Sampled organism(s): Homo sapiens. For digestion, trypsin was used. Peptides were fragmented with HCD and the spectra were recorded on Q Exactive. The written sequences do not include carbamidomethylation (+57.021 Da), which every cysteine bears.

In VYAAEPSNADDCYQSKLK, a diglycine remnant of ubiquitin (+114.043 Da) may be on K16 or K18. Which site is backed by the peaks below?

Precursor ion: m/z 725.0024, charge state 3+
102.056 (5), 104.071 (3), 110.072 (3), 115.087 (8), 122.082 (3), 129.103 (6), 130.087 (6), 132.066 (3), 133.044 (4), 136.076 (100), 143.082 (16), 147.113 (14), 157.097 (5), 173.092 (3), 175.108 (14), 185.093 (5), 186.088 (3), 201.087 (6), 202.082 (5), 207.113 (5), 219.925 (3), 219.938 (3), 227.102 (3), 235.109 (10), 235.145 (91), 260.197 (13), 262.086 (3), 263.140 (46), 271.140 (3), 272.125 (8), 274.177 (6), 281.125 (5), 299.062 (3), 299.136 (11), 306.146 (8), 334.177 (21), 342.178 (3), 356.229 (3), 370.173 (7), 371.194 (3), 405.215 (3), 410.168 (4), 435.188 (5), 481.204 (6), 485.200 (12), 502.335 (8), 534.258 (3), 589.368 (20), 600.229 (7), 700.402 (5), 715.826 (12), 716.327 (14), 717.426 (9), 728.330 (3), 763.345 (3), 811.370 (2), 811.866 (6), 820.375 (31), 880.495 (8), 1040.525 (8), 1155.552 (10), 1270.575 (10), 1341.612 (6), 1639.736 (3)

Judged by y1 at 147.113 and y2 at 260.197, the fit is to K16 and not to K18. The modification lies on K16, hence VYAAEPSNADDCYQSK(gg)LK.

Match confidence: 99%
Peak identities: {"imm E": 102.056, "AA-CO internal": 115.087, "y1-H2O": 129.103, "y1-NH3": 130.087, "imm C(cam)": 133.044, "imm Y": 136.076, "AA internal": 143.082, "y1": 147.113, "PS-CO internal": 157.097, "AE-CO internal": 173.092, "PS internal": 185.093, "NA internal": 186.088, "AE internal": 201.087, "SN internal": 202.082, "YA-CO internal": 207.113, "EP internal": 227.102, "YA internal": 235.109, "a2": 235.145, "y2": 260.197, "b2": 263.140, "AAE internal": 272.125, "PSN-H2O internal": 281.125, "PSN internal": 299.136, "YAA internal": 306.146, "b3": 334.177, "K(gg)L internal": 356.229, "PSNA internal": 370.173, "b4": 405.215, "YAAE internal": 435.188, "PSNAD internal": 485.200, "y3": 502.335, "b5": 534.258, "y4": 589.368, "PSNADD internal": 600.229, "y5-NH3": 700.402, "y5": 717.426, "y11++": 728.330, "y13-H2O++": 811.370, "y13-NH3++": 811.866, "y13++": 820.375, "y6": 880.495, "y7": 1040.525, "y8": 1155.552, "y9": 1270.575, "y10": 1341.612, "y13": 1639.736}